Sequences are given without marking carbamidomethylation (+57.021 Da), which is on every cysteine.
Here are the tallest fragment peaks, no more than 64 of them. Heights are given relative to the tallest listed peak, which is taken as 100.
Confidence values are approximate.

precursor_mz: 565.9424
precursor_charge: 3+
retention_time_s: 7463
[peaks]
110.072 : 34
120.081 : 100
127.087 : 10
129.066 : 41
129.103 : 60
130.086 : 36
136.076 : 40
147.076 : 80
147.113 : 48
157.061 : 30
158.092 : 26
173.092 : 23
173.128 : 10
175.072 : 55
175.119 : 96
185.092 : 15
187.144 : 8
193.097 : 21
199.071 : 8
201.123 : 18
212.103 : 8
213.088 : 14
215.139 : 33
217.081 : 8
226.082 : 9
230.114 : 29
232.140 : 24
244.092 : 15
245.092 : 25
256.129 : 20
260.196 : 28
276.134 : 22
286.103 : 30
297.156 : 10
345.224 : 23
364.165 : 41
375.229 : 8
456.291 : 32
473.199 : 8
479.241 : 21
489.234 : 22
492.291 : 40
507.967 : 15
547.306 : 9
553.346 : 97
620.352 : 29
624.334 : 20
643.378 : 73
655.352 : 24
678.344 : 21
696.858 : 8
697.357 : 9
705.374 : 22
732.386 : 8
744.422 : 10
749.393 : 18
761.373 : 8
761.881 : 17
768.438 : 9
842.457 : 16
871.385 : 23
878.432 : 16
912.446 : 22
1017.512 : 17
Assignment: SSENMIREEQFLGR (99%)
Modifications: none | Formula: C70H114N22O25S | Precursor mass error: +0.4 ppm | Intensity explained: 35% | Backbone bonds with an ion: 9 of 13 | From protein: Phospholipase D1 (PLD1, Q13393) | Location: 166-179 | Species: Homo sapiens
Explained peaks:
- y1, 175.119
- y2, 232.140
- y3, 345.224
- y4, 492.291
- y5, 620.352
- y6, 749.393
- y7, 878.432
- y11(2+), 696.858
- y12(2+), 761.373
- b2, 175.072
- y1-NH3, 158.092
- y8-NH3, 1017.512
- b2-H2O, 157.061
- b3-H2O, 286.103
- a2, 147.076
- Imm-F, 120.081
- y11(2+) 13C, 697.357

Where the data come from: The origin of the sample is Homo sapiens. Recorded for this sample: strain: HEK293T; material: cells; method: Q Exactive, data-dependent MS/MS. Proteins were subjected to digestion with trypsin. Fragment ions were generated by HCD.